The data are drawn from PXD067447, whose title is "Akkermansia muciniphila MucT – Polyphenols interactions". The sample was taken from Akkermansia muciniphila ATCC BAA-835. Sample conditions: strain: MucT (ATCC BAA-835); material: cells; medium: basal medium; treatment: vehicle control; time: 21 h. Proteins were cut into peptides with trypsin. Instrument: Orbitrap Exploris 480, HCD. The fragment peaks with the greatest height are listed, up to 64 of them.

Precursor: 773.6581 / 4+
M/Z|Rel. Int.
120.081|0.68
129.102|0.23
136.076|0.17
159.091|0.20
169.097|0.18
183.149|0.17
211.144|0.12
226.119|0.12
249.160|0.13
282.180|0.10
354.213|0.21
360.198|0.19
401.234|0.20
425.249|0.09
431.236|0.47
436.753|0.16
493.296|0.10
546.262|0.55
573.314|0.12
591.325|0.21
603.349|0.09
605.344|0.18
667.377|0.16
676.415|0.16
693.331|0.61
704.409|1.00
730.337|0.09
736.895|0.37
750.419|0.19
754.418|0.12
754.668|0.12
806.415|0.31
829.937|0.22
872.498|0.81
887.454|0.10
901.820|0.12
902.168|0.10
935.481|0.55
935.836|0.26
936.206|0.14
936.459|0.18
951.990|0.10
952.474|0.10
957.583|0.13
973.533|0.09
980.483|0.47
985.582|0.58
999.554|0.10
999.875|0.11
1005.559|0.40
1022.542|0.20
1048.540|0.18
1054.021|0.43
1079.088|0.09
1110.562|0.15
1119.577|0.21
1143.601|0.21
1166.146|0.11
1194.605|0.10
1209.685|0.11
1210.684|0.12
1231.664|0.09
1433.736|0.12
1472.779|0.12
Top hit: RVYATLPAIFGEDWPQKALELFDAGGAR 0.99
Elemental formula: C143H215N37O40 | Monoisotopic mass: 3090.5927 Da | Precursor error: +3.4 ppm | Share of listed intensity explained: 74% | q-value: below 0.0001 | Residues the ladder does not order: R1-T5, G11-E12, P15-K17, G25-R28
Fragment annotation:
- 120.081: b2-NH3 2+
- 136.076: Imm-Y
- 159.091: Imm-W
- 169.097: internal PA
- 183.149: internal LP-CO
- 211.144: internal LP
- 226.119: internal PQ
- 282.180: internal LPA
- 354.213: internal PQK
- 360.198: y4
- 401.234: b7 2+
- 425.249: internal PQKA
- 431.236: y5
- 436.753: b8 2+
- 493.296: b9 2+
- 546.262: y6
- 573.314: b5-H2O
- 591.325: b5
- 667.377: internal PQKALE
- 676.415: a6
- 693.331: y7
- 704.409: b6
- 736.895: y14 2+
- 806.415: y8
- 829.937: y15 2+
- 872.498: b8
- 887.454: y16 2+
- 957.583: a9
- 980.483: y18 2+
- 985.582: b9
- 1022.542: b18 2+
- 1048.540: y10
- 1054.021: y19 2+
- 1079.088: b19 2+
- 1110.562: y20 2+
- 1119.577: y11
- 1143.601: b20 2+
- 1194.605: y22 2+
- 1433.736: b13
- 1472.779: y14